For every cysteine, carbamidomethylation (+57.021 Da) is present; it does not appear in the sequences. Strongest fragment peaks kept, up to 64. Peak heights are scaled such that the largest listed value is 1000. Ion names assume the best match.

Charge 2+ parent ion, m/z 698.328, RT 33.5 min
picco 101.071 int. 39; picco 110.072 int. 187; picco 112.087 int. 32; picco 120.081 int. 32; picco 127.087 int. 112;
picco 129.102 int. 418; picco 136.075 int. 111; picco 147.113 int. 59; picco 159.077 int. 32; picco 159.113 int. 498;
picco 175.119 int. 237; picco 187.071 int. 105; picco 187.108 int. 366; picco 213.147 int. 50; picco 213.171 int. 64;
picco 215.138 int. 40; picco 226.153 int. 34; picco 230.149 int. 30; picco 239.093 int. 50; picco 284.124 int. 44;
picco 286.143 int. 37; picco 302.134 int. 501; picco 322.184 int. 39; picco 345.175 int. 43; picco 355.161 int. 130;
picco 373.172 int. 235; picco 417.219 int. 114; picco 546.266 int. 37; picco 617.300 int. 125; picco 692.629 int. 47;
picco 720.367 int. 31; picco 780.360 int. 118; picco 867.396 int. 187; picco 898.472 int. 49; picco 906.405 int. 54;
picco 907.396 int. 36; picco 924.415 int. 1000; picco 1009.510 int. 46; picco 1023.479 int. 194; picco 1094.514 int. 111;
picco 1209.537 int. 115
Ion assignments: y1 at 175.119 | y3 at 417.219 | y4 at 546.266 | y5 at 617.300 | y6 at 780.360 | y7 at 867.396 | y8 at 924.415 | y9 at 1023.479 | y10 at 1094.514 | y11 at 1209.537 | b2 at 187.108 | b3 at 302.134 | b4 at 373.172 | y8-H2O at 906.405 | y8-NH3 at 907.396 | b3-H2O at 284.124 | b4-H2O at 355.161 | a2 at 159.113 | a4 at 345.175 | internal-DA-CO at 159.077 | internal-DA at 187.071 | immonium Q at 101.071 | immonium R-NH3 at 112.087 | immonium Y at 136.075
Putative IDs: {"SVDAVGSYAENQR": "very high, 99%"}
Mods: none; Elemental formula: C57H90N18O23; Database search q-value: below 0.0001; Protein match: Cleavage stimulation factor subunit 3 (DPMN_055586, A0A9D4HSQ7); Protein positions: 146-158; Measured neutral mass: 1394.641 Da; Stretches of unproven order: S1-V2, N11-Q12

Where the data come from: Source organism: Dreissena polymorpha. The protease here was trypsin. Spectrometer: Q Exactive HF.